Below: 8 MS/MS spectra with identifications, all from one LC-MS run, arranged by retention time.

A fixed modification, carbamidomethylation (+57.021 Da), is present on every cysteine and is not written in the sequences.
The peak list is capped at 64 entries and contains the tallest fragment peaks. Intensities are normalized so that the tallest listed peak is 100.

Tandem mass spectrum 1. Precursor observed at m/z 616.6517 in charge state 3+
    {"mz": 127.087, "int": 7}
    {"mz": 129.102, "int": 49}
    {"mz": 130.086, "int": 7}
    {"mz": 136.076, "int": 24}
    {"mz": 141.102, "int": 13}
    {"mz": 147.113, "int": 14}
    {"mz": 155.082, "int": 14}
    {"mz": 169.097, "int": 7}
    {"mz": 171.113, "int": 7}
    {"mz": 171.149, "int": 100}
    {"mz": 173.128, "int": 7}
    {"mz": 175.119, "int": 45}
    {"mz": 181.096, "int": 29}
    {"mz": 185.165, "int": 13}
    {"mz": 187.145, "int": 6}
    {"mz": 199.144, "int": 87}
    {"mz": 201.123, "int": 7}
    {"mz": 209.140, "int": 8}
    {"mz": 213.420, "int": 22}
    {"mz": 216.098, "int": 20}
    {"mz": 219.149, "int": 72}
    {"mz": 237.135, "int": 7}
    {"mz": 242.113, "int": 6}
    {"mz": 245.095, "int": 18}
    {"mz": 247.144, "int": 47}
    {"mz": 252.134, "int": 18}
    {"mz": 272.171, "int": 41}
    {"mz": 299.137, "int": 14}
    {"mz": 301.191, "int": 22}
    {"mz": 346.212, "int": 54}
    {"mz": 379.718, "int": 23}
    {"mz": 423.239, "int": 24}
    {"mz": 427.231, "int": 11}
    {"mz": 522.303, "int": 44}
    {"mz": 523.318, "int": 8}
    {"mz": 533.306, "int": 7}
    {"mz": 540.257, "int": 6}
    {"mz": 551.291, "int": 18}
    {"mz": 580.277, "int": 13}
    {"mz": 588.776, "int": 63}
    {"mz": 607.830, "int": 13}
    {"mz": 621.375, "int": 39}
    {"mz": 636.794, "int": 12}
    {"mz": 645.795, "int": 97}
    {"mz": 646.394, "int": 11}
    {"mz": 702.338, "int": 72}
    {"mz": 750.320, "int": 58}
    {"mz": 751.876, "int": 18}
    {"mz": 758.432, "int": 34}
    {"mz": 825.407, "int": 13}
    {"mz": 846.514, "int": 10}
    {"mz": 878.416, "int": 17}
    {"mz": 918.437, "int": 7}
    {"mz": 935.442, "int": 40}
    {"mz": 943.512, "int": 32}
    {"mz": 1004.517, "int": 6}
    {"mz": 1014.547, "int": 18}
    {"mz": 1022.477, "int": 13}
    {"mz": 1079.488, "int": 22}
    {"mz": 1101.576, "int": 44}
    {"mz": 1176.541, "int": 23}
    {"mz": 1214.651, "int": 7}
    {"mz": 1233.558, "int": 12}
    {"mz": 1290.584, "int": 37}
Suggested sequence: VVFVIGGPGSGKGTQCER (99%)
Annotation:
171.149 a2
645.795 y13++
199.144 b2
702.338 y14++
219.149 internal VF-CO
588.776 y11++
750.320 y6
346.212 b3
247.144 internal VF
175.119 y1
935.442 y8
1290.584 y13
1176.541 y11
1079.488 y10
751.876 y15++
878.416 y7
299.137 internal GPGS
155.082 internal GP
1022.477 y9
825.407 y16++
636.794 y13-H2O++
1233.558 y12
427.231 internal PGSGK
171.113 internal IG
127.087 internal GP-CO
242.113 internal PGS

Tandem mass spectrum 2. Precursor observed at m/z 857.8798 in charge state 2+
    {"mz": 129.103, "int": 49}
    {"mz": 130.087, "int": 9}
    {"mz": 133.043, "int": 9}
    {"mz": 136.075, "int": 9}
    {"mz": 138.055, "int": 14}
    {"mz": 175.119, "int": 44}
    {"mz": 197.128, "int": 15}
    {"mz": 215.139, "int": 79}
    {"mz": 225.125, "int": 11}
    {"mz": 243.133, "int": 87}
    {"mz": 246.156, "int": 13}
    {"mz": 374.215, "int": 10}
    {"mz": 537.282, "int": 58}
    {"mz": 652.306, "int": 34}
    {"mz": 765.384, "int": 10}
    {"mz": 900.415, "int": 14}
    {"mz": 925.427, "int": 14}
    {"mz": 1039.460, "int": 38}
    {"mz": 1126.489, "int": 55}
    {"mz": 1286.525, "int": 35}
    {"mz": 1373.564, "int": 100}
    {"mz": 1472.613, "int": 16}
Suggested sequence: ELVSCSNCLDYQAR (99%)
Annotation:
1373.564 y11
243.133 b2
215.139 a2
537.282 y4
1126.489 y9
175.119 y1
1039.460 y8
1286.525 y10
652.306 y5
1472.613 y12
925.427 y7
246.156 y2
225.125 b2-H2O
765.384 y6
374.215 y3
136.075 imm. Y
133.043 imm. C(cam)

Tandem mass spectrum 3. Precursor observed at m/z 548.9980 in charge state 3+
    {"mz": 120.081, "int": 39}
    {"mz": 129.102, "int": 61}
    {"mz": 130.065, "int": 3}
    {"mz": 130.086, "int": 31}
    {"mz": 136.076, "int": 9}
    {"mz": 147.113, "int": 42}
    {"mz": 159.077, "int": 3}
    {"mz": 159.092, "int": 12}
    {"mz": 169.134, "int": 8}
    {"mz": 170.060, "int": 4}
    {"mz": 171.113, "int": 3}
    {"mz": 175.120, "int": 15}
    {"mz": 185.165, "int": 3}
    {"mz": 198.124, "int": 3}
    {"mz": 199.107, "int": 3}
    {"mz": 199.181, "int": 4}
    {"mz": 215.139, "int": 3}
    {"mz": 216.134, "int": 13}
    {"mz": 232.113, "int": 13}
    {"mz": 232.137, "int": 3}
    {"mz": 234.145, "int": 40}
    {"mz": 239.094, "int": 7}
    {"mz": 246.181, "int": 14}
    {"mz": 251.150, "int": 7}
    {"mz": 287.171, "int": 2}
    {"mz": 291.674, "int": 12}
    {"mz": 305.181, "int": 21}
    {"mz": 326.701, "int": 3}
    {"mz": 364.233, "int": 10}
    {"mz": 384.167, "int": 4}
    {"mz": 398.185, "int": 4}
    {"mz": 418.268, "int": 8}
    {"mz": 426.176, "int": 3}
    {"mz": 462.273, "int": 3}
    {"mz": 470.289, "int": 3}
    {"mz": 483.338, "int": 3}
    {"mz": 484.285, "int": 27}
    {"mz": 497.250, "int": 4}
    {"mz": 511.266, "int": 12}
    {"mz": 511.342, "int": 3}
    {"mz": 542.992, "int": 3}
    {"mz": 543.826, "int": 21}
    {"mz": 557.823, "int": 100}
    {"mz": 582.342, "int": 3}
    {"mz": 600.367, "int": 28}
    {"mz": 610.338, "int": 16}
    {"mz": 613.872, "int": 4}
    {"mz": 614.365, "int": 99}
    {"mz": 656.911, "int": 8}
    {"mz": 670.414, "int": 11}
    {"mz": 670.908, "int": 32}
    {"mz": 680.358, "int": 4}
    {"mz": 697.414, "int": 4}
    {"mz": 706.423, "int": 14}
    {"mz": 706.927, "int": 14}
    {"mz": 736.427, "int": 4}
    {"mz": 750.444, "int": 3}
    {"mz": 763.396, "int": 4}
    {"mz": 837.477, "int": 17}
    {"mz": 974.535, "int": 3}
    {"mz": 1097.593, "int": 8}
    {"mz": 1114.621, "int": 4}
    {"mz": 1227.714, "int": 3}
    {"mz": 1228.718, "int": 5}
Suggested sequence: RLRPETTLFIIASK (99%)
Annotation:
557.823 b9++
614.365 b10++
129.102 y1-H2O
147.113 y1
234.145 y2
120.081 imm. F
670.908 b11++
130.086 y1-NH3
484.285 b8++
305.181 y3
610.338 y11++
706.927 b12++ isotope
706.423 b12++
216.134 y2-H2O
418.268 y4
1097.593 b9-NH3
1114.621 b9
697.414 b12-H2O++
736.427 y13-NH3++
215.139 internal TL
1227.714 b10
159.077 internal AS
326.701 b5++
542.992 precursor-H2O+++
287.171 y3-H2O

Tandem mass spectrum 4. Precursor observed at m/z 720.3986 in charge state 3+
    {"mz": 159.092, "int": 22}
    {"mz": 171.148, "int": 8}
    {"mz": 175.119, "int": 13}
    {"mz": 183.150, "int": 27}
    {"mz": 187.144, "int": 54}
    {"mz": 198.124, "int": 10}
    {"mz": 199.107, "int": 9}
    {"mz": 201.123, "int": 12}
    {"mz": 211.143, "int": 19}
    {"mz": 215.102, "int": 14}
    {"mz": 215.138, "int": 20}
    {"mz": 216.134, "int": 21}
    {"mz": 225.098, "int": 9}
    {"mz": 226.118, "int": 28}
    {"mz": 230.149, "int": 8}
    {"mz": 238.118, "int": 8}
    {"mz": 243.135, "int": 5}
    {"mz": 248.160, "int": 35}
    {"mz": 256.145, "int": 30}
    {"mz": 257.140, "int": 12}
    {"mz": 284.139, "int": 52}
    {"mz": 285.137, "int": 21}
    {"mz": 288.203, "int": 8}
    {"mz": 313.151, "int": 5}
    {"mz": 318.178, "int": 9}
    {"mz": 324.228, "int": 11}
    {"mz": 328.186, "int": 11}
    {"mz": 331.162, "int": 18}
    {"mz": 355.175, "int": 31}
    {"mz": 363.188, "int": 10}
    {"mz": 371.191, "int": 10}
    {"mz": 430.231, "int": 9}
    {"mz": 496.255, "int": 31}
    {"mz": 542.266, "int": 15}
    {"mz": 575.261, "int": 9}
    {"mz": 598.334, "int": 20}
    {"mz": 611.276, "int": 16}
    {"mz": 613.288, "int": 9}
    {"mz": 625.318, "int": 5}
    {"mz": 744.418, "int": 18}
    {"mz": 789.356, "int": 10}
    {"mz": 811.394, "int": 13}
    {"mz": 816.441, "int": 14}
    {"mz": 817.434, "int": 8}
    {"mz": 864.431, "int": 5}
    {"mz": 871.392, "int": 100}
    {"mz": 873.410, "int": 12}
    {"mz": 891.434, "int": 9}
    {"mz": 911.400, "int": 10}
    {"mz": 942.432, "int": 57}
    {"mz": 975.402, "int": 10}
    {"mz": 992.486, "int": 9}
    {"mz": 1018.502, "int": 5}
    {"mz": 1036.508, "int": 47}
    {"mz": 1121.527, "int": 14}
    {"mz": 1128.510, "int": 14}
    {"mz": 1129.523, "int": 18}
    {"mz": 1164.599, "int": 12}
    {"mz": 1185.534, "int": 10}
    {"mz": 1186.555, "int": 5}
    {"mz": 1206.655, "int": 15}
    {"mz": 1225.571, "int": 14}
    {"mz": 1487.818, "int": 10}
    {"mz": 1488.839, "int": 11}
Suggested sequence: SKDVIEPLLKPQWYVDTK (99%)
Annotation:
1036.508 y8
248.160 y2
159.092 imm. W
216.134 b2
744.418 y12++
331.162 b3
811.394 y6
1164.599 y9
328.186 internal DVI
324.228 internal PLL
198.124 b2-H2O
1487.818 y12
363.188 y3
789.356 internal PQWYVD
199.107 b2-NH3
575.261 internal PQWY
430.231 b4
230.149 y2-H2O
625.318 y5
313.151 b3-H2O
1018.502 y8-H2O

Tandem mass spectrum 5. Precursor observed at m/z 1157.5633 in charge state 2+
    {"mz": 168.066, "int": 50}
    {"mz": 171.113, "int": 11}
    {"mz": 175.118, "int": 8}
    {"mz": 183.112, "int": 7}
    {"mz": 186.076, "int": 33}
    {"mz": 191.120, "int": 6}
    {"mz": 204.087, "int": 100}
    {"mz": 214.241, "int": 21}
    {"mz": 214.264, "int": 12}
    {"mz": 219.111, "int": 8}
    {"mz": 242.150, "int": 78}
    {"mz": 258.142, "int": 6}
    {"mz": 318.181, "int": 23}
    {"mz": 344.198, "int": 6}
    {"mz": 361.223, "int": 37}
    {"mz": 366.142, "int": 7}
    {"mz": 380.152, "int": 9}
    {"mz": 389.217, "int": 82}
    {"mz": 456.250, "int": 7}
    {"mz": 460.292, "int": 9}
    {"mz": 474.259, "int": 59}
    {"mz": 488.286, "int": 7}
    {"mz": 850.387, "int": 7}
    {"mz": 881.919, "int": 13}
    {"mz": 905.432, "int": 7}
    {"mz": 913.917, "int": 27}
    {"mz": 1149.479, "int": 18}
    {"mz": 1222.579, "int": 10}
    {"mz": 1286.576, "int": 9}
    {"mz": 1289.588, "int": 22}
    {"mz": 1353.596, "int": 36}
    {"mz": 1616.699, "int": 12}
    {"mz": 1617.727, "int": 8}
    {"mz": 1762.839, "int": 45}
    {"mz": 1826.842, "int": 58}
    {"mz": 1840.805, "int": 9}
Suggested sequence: AVAFVPISGWHGDNM[+15.9949]IEPTEK (90%)
Annotation:
389.217 b4
242.150 b3
474.259 y4
1826.842 y16
1762.839 y16-CH4SO
361.223 a4
913.917 y16++
318.181 internal VAF
881.919 y16-CH4SO++
1616.699 y14
171.113 b2
1222.579 y11-CH4SO
460.292 a5
1286.576 y11
219.111 internal AF
456.250 y4-H2O
488.286 b5
344.198 internal FVP
191.120 internal AF-CO
258.142 y2-H2O

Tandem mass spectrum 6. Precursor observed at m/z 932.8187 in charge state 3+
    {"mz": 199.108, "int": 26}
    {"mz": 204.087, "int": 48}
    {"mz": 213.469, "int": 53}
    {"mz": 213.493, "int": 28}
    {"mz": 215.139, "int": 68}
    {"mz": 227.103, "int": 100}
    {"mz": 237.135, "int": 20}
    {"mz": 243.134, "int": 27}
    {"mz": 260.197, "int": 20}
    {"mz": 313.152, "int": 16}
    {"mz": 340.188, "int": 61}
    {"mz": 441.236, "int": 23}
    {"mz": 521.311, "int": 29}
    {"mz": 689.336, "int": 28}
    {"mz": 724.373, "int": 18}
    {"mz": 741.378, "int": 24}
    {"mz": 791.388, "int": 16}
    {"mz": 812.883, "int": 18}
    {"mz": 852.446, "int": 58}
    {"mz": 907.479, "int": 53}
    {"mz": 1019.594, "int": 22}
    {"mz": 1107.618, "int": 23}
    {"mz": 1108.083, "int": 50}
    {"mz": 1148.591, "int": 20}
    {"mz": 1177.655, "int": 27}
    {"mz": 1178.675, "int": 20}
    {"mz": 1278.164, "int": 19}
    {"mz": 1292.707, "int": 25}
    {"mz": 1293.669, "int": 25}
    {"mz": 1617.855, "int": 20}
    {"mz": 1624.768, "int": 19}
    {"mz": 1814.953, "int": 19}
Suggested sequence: IEPELTGKDPVSTHDASTNGLINFIK (90%)
Annotation:
215.139 a2
340.188 b3
907.479 y17++
1108.083 y21++
521.311 y4
243.134 b2
1177.655 y11
1292.707 y12
441.236 internal PELT
1019.594 y9
1617.855 y15
260.197 y2

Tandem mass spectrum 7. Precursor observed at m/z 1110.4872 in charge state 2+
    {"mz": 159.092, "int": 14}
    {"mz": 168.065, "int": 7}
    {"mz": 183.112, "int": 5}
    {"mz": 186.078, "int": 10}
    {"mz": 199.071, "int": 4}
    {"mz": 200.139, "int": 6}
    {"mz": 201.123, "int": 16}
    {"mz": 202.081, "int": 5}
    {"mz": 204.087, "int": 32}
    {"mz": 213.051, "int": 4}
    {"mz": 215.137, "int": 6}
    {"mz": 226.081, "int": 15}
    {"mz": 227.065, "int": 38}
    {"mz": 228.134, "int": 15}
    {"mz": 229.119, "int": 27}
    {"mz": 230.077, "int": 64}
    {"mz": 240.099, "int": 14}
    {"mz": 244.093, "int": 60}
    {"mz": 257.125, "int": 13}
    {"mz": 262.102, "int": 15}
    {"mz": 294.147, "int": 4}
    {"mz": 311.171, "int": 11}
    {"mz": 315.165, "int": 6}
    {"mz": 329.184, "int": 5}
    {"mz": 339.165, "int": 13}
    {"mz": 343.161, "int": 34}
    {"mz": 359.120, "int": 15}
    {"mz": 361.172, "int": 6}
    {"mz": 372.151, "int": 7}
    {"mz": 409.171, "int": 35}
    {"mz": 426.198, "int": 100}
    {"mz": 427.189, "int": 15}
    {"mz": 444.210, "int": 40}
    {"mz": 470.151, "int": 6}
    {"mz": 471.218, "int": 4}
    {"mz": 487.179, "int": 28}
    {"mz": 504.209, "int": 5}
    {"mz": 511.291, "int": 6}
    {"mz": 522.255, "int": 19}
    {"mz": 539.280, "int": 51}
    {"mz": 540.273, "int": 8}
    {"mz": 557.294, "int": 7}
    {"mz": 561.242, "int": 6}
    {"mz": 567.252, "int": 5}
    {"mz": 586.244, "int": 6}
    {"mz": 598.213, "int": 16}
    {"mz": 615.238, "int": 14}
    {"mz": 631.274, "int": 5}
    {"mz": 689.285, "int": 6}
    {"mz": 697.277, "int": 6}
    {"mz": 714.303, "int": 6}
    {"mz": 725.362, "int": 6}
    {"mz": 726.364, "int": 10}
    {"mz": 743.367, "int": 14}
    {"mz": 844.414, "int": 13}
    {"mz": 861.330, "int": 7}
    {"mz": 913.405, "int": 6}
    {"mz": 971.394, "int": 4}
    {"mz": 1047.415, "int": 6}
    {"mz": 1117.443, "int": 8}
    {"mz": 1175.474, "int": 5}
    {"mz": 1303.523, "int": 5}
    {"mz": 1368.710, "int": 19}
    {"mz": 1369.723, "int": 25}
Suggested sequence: DNLTLWTSDAQQDDQQVEN (90%)
Annotation:
426.198 b4-H2O
230.077 b2
244.093 y2-H2O
539.280 b5-H2O
444.210 b4
343.161 b3
487.179 internal QQDD
229.119 internal VE
201.123 internal VE-CO
228.134 internal NL
359.120 internal QDD
427.189 b4-NH3
262.102 y2
159.092 imm. W
743.367 b6
257.125 internal QQ
844.414 b7
311.171 internal NLT-H2O
540.273 b5-NH3
557.294 b5
372.151 internal QQD
315.165 a3
725.362 b6-H2O
200.139 internal NL-CO
714.303 y6-H2O
215.137 internal LT
361.172 y3
329.184 internal NLT
202.081 a2
471.218 y4-H2O
213.051 b2-NH3

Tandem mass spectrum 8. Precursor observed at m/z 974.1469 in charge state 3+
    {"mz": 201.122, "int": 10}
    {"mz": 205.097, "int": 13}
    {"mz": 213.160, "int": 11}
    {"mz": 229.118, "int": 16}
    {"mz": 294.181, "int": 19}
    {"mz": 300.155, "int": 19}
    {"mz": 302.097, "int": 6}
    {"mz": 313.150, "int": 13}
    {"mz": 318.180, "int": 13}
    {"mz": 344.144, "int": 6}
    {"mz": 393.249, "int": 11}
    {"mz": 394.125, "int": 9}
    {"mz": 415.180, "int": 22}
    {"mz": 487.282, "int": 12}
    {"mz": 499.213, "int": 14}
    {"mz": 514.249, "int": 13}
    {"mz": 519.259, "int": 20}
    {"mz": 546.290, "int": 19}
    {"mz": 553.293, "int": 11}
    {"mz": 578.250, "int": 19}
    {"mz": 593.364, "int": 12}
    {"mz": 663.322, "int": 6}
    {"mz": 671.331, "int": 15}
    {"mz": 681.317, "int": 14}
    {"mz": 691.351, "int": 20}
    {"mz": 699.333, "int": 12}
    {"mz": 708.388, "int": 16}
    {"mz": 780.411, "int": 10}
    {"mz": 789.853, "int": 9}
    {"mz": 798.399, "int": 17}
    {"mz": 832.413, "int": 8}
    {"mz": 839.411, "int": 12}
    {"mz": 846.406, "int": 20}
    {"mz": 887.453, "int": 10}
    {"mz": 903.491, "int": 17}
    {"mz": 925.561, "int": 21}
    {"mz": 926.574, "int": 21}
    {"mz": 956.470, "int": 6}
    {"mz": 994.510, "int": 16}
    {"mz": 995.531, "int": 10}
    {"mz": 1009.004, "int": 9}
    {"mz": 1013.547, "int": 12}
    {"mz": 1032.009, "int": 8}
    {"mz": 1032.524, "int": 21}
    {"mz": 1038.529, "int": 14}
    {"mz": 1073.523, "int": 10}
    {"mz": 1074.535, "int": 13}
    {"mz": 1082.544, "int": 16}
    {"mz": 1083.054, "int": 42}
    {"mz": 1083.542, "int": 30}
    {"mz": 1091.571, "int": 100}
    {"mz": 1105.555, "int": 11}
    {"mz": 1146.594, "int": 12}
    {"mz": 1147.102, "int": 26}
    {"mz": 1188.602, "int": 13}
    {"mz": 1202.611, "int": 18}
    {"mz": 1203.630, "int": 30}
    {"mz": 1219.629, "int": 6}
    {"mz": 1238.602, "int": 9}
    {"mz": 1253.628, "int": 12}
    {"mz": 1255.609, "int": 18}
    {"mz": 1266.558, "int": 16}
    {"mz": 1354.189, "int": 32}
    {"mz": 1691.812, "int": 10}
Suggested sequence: ALDDYLADKSYIEGFQPSQADTVVFK (90%)
Annotation:
1091.571 y10
415.180 b4
300.155 b3
546.290 y10++
578.250 b5
294.181 y2
1202.611 y11-NH3
994.510 y9
708.388 y6
499.213 internal PSQAD
313.150 internal QPS
1253.628 y22++
593.364 y5
393.249 y3
394.125 internal DDY
344.144 internal LDD
1219.629 y11

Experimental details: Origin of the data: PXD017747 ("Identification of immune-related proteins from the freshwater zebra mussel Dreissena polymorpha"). The specimen is from Dreissena polymorpha. Proteolysis: trypsin. For these measurements the instrument was Q Exactive HF.